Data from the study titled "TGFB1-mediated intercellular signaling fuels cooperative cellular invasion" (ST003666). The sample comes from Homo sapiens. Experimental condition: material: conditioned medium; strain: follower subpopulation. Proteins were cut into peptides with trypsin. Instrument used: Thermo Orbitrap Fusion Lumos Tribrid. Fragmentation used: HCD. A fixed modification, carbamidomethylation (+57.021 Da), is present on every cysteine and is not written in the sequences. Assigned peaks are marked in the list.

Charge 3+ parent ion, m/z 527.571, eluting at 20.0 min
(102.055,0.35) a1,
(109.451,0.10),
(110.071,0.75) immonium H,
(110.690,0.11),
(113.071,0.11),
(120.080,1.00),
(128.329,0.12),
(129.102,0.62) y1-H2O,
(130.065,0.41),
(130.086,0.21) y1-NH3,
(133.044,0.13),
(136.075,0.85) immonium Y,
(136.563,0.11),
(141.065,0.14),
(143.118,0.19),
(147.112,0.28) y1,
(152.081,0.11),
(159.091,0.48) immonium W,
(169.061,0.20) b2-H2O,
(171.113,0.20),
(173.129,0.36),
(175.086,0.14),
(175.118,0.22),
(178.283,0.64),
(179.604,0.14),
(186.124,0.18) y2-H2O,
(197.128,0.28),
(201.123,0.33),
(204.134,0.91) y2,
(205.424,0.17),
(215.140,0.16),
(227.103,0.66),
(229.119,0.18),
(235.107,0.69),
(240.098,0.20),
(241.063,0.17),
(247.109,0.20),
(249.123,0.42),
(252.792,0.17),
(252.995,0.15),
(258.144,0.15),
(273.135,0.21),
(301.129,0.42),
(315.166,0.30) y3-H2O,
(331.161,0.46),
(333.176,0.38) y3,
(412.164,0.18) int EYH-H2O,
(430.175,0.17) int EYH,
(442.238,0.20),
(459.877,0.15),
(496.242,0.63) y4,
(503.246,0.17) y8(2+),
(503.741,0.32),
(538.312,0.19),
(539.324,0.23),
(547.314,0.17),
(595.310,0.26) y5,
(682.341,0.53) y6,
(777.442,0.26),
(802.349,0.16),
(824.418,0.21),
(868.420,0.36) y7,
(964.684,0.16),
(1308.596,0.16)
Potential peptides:
1) EGPEYHWSVYEGK: 0.99
Molecular formula: C73H97N17O23 | Calculated mass: 1579.6943 Da | Explained intensity: 40% | Cleavages seen: 8 of 12 | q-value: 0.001 | Protein match: Semaphorin-3E (SEMA3E, O15041) | Residues: 361-373 | Protein's organism: Homo sapiens | Order not fixed by the main ion series: E1-Y5